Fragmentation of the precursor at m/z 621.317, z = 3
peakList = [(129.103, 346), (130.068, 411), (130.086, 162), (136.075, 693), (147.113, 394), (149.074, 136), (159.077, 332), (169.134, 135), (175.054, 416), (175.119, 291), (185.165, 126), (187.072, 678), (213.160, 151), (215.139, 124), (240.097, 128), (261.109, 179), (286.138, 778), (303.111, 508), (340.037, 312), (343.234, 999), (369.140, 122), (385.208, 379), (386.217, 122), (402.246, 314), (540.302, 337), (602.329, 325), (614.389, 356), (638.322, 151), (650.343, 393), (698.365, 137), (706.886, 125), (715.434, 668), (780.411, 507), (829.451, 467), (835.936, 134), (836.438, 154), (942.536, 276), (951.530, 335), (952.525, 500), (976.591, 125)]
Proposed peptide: (carb)-MQFLGYHLNIAEVGAR, fairly high
Mods: carbamylation on the N-terminus
Monoisotopic mass: 1860.9305 Da
Measured neutral mass: 1860.929 Da
Order not shown by the fragments: G5-Y6, N9-I10, A11-E12, V13-A15
Annotated peaks: 286.138: internal-EVG; 136.075: imm Y; 303.111: b2; 829.451: y8; 175.054: b1; 650.343: y12^2+; 540.302: y10^2+; 602.329: y6; 402.246: y4; 175.119: y1; 942.536: y9; 836.438: y15-NH3^2+ M+1; 698.365: y13-NH3^2+; 835.936: y15-NH3^2+; 706.886: y13^2+

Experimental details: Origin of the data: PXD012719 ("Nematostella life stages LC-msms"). The specimen is from Nematostella vectensis. Proteolysis: trypsin. Instrument: Q Exactive (fragmentation by HCD).